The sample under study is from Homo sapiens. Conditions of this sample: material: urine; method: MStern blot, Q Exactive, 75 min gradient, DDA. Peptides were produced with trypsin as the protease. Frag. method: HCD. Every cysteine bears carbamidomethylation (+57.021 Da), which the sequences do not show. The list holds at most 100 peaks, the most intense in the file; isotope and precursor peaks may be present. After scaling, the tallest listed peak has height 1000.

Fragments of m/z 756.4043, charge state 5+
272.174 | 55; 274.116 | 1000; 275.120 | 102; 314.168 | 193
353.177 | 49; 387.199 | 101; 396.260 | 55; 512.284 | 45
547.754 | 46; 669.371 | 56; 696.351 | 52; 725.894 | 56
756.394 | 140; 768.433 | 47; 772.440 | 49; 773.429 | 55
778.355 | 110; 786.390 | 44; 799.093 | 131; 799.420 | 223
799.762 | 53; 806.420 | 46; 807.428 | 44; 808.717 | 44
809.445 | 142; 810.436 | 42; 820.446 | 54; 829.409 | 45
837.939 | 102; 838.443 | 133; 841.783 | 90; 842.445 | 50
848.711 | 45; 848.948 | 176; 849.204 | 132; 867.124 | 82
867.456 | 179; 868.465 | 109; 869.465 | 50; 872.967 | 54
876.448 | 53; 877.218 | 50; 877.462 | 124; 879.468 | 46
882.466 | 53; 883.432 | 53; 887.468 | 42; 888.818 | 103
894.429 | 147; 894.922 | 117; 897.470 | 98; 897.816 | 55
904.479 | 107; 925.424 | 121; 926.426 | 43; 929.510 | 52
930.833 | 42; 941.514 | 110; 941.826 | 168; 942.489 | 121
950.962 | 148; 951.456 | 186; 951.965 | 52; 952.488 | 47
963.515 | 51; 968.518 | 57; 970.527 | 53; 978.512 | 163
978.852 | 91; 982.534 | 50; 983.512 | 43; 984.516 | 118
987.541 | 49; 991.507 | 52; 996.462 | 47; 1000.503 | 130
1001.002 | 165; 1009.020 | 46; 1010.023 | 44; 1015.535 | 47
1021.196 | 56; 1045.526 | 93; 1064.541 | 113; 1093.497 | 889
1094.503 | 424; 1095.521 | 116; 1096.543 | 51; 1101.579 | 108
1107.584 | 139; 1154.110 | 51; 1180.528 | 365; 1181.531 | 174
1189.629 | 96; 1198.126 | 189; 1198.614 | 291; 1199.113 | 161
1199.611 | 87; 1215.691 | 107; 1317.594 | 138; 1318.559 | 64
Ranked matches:
* SWLAELQQWLKPGLKVLSIAQAHSPAFSCEQVR (0.99)
PTMs: only the fixed ones
Elemental formula: C172H269N47O47S
Theoretical neutral mass: 3776.9825 Da
Error: +0.7 ppm
Matched intensity: 53%
Protein: Monocyte differentiation antigen CD14 (CD14, P08571)
Position in protein: 159-191
Organism: Homo sapiens
Order taken from the database: S1-W2, E5-Q8, P12-L14, S18-A22, S28-R33
Annotation: 274.116 is b2, 275.120 is b2 M+1, 314.168 is internal LAE, 387.199 is b3, 396.260 is internal LKPG, 756.394 is precursor^5+, 778.355 is y6, 799.093 is y22^3+, 799.420 is y22^3+ M+1, 841.783 is y23^3+, 879.468 is y24^3+, 894.429 is y16^2+, 925.424 is y7, 926.426 is y7 M+1, 941.514 is y25^3+, 950.962 is y17^2+, 951.456 is y17^2+ M+1, 951.965 is y17^2+ M+2, 987.541 is b17-NH3^2+, 991.507 is y18-H2O^2+, 996.462 is y8, 1000.503 is y18^2+, 1001.002 is y18^2+ M+1, 1064.541 is y19^2+, 1093.497 is y9, 1094.503 is y9 M+1, 1107.584 is y29^3+, 1180.528 is y10, 1181.531 is y10 M+1, 1189.629 is y22-NH3^2+, 1198.126 is y22^2+, 1317.594 is y11